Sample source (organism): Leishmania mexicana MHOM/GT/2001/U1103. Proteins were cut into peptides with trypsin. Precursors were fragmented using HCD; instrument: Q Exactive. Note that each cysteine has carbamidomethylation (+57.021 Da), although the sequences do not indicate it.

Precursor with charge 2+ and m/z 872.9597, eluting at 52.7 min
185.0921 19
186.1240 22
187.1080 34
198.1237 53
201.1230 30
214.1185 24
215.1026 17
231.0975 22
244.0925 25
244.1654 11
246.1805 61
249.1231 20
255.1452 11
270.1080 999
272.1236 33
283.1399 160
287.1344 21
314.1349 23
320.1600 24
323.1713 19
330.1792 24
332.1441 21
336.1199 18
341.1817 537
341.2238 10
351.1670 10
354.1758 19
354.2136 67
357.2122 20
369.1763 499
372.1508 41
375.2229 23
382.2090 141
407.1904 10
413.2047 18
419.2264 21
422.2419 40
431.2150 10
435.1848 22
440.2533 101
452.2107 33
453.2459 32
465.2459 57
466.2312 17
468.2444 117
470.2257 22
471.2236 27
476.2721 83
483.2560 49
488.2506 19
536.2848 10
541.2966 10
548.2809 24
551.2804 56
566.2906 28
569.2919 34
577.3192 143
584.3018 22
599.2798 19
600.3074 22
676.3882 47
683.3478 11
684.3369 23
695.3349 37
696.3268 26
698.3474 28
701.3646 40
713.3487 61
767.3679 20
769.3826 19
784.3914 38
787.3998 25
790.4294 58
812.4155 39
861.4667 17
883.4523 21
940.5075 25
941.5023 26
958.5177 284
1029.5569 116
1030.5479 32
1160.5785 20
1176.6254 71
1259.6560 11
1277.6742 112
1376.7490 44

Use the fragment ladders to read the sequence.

Charge 2+ and m/z 872.9597 put the neutral mass of the precursor at 1743.905 Da.

Series: y; read from: C-terminus; start: water plus a proton (19.018):
y2 246.1805: +227.1627 = tentatively K + V, order unknown
y3 375.2229: +129.0424 = E
y4 476.2721: +101.0492 = T
y5 577.3192: +101.0471 = T
y6 676.3882: +99.0690 = V
y7 790.4294: +114.0412 = N
y8 861.4667: +71.0373 = A
y9 958.5177: +97.0510 = P
y10 1029.5569: +71.0392 = A
y11 1176.6254: +147.0685 = F
y12 1277.6742: +101.0488 = T
y13 1376.7490: +99.0748 = V
From the end of the y ladder to the whole peptide (MH+): 368.16 = an open gap

b ions in order from the N-terminus, measured from a proton (1.007):
b 270.1080: +269.1007 = an open gap
b 369.1763: +99.0683 = V
b 468.2444: +99.0681 = V
b 569.2919: +101.0475 = T
b 787.3998: +218.1079 = tentatively A + F, order unknown

Sequence with mass gaps: (269.1007 Da)VVTFAPANVTTE(227.1627 Da).

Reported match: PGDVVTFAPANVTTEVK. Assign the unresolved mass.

- PGD: calculated 269.101, observed 269.1007
- VK: calculated 227.163, observed 227.1627
Total: 1743.904 Da calculated, 1743.905 Da from the precursor.

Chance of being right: 99%
Marked peaks: 246.1805 y2, 375.2229 y3, 476.2721 y4, 577.3192 y5, 676.3882 y6, 790.4294 y7, 861.4667 y8, 958.5177 y9, 1029.5569 y10, 1176.6254 y11, 1277.6742 y12, 1376.7490 y13, 270.1080 b3, 369.1763 b4, 468.2444 b5, 569.2919 b6, 787.3998 b8, 357.2122 y3-H2O, 940.5075 y9-H2O, 1259.6560 y12-H2O, 351.1670 b4-H2O, 551.2804 b6-H2O, 698.3474 b7-H2O, 769.3826 b8-H2O, 341.1817 a4, 440.2533 a5, 541.2966 a6, 186.1240 int(NV-CO), 187.1080 int(DV-CO), 201.1230 int(VT), 214.1185 int(NV), 215.1026 int(DV), 231.0975 int(TE), 249.1231 int(TF), 272.1236 int(GDV), 283.1399 int(PAN), 314.1349 int(TTE-H2O), 320.1600 int(TFA), 332.1441 int(TTE), 354.1758 int(APAN), 382.2090 int(PANV), 419.2264 int(VTFA), 431.2150 int(VTTE), 483.2560 int(PANVT), 584.3018 int(PANVTT)